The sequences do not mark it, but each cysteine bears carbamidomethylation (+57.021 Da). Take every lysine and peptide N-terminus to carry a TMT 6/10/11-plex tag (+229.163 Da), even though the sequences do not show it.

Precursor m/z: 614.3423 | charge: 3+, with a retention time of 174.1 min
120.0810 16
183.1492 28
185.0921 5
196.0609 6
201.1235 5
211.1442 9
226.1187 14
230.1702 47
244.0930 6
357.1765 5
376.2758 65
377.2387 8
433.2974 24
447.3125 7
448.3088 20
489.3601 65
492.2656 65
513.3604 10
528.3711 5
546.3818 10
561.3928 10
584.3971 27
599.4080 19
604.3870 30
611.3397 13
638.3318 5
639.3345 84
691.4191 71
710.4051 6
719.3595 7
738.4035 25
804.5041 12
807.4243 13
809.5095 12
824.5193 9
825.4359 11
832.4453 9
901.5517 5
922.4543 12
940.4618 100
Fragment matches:
y1: 376.2758
y2: 489.3601
y3: 604.3870
y4: 691.4191
y5: 804.5041
y6: 901.5517
b1: 377.2387
b2: 492.2656
b3: 639.3345
b4: 738.4035
b5: 825.4359
b6: 940.4618
b5-H2O: 807.4243
b6-H2O: 922.4543
a3: 611.3397
a4: 710.4051
internal PL-CO: 183.1492
internal LS: 201.1235
internal PL: 211.1442
F immonium: 120.0810
intact tag: 230.1702
Ranked matches:
1) FDFVSDPLSDLK (confidence 99%)
Modifications: only the fixed ones | Elemental formula: C80[13C]8H135N15[15N]2O25 | Calculated monoisotopic mass: 1840.0024 Da | Error: +1.4 ppm | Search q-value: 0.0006 | Measured neutral mass: 1840.005 Da | Specificity: one end was not made by the enzyme

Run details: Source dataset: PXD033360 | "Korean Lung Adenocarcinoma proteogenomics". Organism: Homo sapiens. Sample conditions: material: lung tissue; clinical group: never-smoker lung adenocarcinoma without EGFR or ALK alteration; extract: tryptic peptides, high-pH reversed-phase fraction, global proteome; fraction: 2. Proteins were digested with trypsin. Instrument and fragmentation method: Q Exactive, HCD.